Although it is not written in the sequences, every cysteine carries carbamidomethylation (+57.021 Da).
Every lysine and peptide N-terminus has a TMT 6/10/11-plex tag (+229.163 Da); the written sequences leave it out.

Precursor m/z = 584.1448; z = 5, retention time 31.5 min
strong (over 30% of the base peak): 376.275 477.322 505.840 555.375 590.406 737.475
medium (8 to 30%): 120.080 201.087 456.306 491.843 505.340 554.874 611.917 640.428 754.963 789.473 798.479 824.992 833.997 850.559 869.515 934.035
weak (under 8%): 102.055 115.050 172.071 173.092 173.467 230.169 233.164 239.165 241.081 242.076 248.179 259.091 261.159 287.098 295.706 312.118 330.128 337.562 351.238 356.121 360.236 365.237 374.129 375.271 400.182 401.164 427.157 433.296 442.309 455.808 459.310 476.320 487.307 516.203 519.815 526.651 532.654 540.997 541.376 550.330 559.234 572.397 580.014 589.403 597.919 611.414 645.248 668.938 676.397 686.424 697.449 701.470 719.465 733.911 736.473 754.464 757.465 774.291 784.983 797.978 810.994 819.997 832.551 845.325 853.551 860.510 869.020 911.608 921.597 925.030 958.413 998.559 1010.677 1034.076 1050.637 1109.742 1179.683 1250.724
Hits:
1. NKPLVVIGGGDSAAEEALFLTK, probability 99%
Modified residues: only the fixed ones | Molecular formula: C124[13C]12H225N28[15N]3O38 | Calculated mass: 2915.6940 Da | Error: -2.2 ppm | Explained intensity: 84%
Identified fragments:
555.375 b6(2+)
505.840 b5(2+)
477.322 y2
590.406 y3
737.475 y4
376.275 y1
456.306 b4(2+)
611.917 b7(2+)
120.080 immonium F
754.963 b11(2+)
833.997 b13(2+)
789.473 b12-18(2+)
798.479 b12(2+)
640.428 b8(2+)
869.515 b14(2+)
824.992 b13-18(2+)
850.559 y5
201.087 internal AE
934.035 b15(2+)
668.938 b9(2+)
330.128 internal AEE
230.169 whole tag
719.465 y4-18
921.597 y6
697.449 b10(2+)
351.238 b2(2+)
572.397 y3-18
259.091 internal EE
233.164 internal LF-28
287.098 internal GGGD
1010.677 b5
1050.637 y7
102.055 immonium E
1179.683 y8
998.559 b16(2+)
860.510 b14-18(2+)
1034.076 b17(2+)
1109.742 b6
401.164 internal AAEE
261.159 internal LF
360.236 y4-18(2+)
173.092 internal AE-28
312.118 internal AEE-18
241.081 internal EE-18
1250.724 y9
832.551 y5-18
701.470 b2
459.310 y2-18
115.050 internal GG
239.165 y2(2+)
911.608 b4
925.030 b15-18(2+)
172.071 internal GGG
295.706 y3(2+)

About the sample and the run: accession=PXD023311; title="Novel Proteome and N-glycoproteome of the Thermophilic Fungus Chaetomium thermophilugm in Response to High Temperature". The sample derives from Thermochaetoides thermophila. Experimental condition: strain: CGMCC 3.17990; material: mycelium; medium: CCM medium; time: 3 days growth; temperature: 30, 50 and 55 °C mixed in one TMT set; fraction: 10. The protease used was trypsin. These are HCD spectra acquired on Q Exactive Plus.